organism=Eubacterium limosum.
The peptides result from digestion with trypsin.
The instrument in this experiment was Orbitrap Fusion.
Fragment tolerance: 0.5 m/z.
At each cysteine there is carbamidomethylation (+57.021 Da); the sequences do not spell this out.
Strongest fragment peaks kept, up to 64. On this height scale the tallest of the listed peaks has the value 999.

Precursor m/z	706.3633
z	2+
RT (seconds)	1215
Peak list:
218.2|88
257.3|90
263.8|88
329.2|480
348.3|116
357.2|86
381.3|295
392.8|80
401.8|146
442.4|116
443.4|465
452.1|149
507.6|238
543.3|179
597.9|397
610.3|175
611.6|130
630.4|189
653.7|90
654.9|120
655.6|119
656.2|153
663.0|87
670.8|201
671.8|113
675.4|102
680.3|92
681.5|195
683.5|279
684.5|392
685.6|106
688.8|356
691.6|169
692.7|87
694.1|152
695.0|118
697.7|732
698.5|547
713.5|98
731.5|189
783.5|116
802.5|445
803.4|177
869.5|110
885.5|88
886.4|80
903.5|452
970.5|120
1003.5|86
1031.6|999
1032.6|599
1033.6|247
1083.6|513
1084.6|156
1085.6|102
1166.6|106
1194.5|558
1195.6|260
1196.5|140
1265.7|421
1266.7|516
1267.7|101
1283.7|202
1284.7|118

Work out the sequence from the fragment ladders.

Taking the precursor at m/z 706.3633 with its charge of 2+, we get a neutral mass of 1410.712 Da.

Beginning at water plus a proton (19.018), read the y ions from the C-terminus:
y2 218.2: +199.2 = a gap, perhaps A + K/Q
y3 381.3: +163.1 = Y
y5 610.3: +229.0 = a gap, perhaps D + N, or K/Q + T
y6 681.5: +71.2 = A
y8 869.5: +188.0 = a gap, perhaps G + M, or S + T
y9 970.5: +101.0 = T
y10 1083.6: +113.1 = L/I
From the final y ion to the full peptide (MH+): 328.1 = an unread stretch

Starting from a proton (1.007), the b series reads from the N-terminus:
b 329.2: +328.2 = an unread stretch
b 442.4: +113.2 = L/I
b 543.3: +100.9 = T
b 630.4: +87.1 = S
b 731.5: +101.1 = T
b 802.5: +71.0 = A
b 903.5: +101.0 = T
b 1031.6: +128.1 = K/Q
b 1194.5: +162.9 = Y
b 1265.7: +71.2 = A
The whole peptide (MH+ - H2O) lies 128.0 above the last b ion, matching K/Q

Putting the steps together: (328.2 Da)LTSTAT(K/Q)YA(K/Q). This is not a full sequence. Mass does not tell L from I, so L stands for either.

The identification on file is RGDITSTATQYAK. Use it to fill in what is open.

RGD accounts for the 328.2 gap (calc. 328.150).
Whole peptide: calculated 1410.710 Da, measured 1410.712.

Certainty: almost certain
Fragment assignments: 218.2 [y2]; 381.3 [y3]; 610.3 [y5]; 681.5 [y6]; 869.5 [y8]; 970.5 [y9]; 1083.6 [y10]; 329.2 [b3]; 442.4 [b4]; 543.3 [b5]; 630.4 [b6]; 731.5 [b7]; 802.5 [b8]; 401.8 [b8^2]; 903.5 [b9]; 1031.6 [b10]; 1194.5 [b11]; 597.9 [b11^2]; 1265.7 [b12]; 713.5 [b7-18]; 885.5 [b9-18]; 1166.6 [a11]; 697.7 [precursor-18^2]; 803.4 [b8 iso1]; 1032.6 [b10 iso1]; 1084.6 [y10 iso1]; 1195.6 [b11 iso1]